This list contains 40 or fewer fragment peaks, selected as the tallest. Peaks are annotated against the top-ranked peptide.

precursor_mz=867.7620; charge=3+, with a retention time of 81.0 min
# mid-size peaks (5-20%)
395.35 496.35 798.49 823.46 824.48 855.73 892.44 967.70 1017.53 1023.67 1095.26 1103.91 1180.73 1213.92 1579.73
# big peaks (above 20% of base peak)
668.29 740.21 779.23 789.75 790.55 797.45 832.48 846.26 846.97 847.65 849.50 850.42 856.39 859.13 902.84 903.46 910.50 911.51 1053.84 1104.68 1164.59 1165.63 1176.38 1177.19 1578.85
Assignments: y3 (395.35) | y4 (496.35) | y6 (668.29) | b14 2+ (740.21) | b15 2+ (789.75) | y7 (797.45) | y7 iso1 (798.49) | b16 2+ (846.26) | b8-H2O (849.50) | b8-NH3 (850.42) | y8-H2O (892.44) | b17 2+ (902.84) | y8 (910.50) | y8 iso1 (911.51) | b18 2+ (967.70) | y9 (1023.67) | b20 2+ (1053.84) | b21-H2O 2+ (1095.26) | b21 2+ (1103.91) | b11 (1164.59) | b11 iso1 (1165.63) | b23 2+ (1213.92) | b15 (1578.85) | b15 iso1 (1579.73)
Top candidate: (pyro)-QIIDSRGNPTVEADVILEDGTYGR
P(correct): 90%
Modifications: cyclisation to pyroglutamate on the N-terminus
Calculated mass: 2600.2718 Da
Explained intensity: 58%
Measured neutral mass: 2600.264 Da

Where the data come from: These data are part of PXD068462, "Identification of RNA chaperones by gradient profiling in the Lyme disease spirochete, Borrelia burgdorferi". Taxonomy: Borreliella burgdorferi. Sample details: run type: fraction series; strain: B31-5A4; material: cell lysate; medium: BSK-II medium; extract: glycerol gradient 10-40% fraction; fraction: fraction 4. Proteolytic enzyme: trypsin. Instrument used: LTQ Orbitrap Velos. Fragmentation used: CID. Expect fragment mass errors of up to 0.5 m/z.